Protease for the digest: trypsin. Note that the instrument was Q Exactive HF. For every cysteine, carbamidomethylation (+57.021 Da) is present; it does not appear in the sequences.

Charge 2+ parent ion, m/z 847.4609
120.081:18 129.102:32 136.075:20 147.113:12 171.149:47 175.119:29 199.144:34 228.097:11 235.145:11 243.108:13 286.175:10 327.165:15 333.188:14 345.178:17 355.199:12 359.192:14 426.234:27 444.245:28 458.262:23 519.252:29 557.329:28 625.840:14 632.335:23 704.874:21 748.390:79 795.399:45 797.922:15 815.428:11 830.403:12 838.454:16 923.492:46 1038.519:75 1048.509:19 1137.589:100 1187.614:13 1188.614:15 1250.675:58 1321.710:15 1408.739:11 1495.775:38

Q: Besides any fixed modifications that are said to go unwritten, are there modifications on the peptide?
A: No reportable modification.

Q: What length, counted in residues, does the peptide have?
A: 16 residues long.

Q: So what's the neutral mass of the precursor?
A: Using (m/z − 1.00728) × 2, the mass is 1692.907 Da.

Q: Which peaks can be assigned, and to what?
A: [(136.08, "Y immonium"), (171.15, "a2"), (175.12, "y1"), (199.14, "b2"), (286.18, "b3"), (333.19, "y3"), (345.18, "int VSSA"), (355.20, "b4-H2O"), (359.19, "int SSAI"), (426.23, "b5-H2O"), (444.25, "b5"), (519.25, "y5"), (557.33, "b6"), (625.84, "y11^2+"), (632.34, "y6"), (704.87, "y13^2+"), (748.39, "y14^2+"), (795.40, "y7"), (797.92, "y15^2+"), (838.45, "precursor-H2O^2+"), (923.49, "y8"), (1038.52, "y9"), (1137.59, "y10"), (1250.68, "y11"), (1321.71, "y12"), (1408.74, "y13"), (1495.78, "y14")]

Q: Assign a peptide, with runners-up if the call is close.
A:
1. VVSSAIVDKYIGESAR - 99%